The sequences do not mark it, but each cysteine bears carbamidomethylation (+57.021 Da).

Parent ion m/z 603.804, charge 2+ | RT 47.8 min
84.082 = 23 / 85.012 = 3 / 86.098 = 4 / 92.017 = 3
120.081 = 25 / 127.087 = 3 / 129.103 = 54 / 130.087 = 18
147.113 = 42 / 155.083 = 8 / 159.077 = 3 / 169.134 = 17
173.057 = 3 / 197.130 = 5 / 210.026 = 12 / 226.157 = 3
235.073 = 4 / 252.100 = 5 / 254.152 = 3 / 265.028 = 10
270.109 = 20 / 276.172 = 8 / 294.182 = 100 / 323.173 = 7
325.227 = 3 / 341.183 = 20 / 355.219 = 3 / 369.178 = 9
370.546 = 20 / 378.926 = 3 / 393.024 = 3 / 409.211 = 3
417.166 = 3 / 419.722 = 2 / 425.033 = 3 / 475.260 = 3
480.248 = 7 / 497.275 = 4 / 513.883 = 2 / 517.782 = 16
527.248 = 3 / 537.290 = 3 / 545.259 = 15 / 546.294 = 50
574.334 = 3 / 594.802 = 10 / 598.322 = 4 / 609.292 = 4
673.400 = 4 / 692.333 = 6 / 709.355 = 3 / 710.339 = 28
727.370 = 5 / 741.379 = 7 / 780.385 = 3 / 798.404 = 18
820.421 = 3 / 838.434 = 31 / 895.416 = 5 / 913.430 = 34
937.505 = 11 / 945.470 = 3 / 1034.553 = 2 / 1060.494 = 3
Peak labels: y1 +K 147.113, y2 +F 294.182, y3 +D 409.211, y4 +A 480.248, y5 +E 609.292, y6 +T 710.339, y7 +K 838.434, y7^2 419.722, y8 +V 937.505, y9 +P 1034.553, y9^2 517.782, y10^2 +G 546.294, b2 +DG 173.057, b3 +P 270.109, b4 +V 369.178, b5 +K 497.275, b6 +T 598.322, b7 +E 727.370, b8 +A 798.404, b9 +D 913.430, b10 +F 1060.494, y1-H2O 129.103, y1-NH3 130.087, y2-H2O 276.172, y6-H2O 692.333, y7-H2O 820.421, y10-H2O^2 537.290, b3-H2O 252.100, b7-H2O 709.355, b8-H2O 780.385, b9-H2O 895.416, a4 341.183, precursor-H2O^2 594.802, internal GP-CO 127.087, internal GP 155.083, internal PV-CO 169.134, internal PV 197.130, internal GPV 254.152, internal PVK 325.227, internal TEAD 417.166, immonium K-NH3 84.082, immonium F 120.081
ID: DGPVKTEADFK
P(correct): 99%
Monoisotopic mass: 1205.5928 Da
Cleavages seen: 10 of 10
Measured neutral mass: 1205.593 Da

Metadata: Protein cleavage by trypsin. Analysis was carried out on Q Exactive.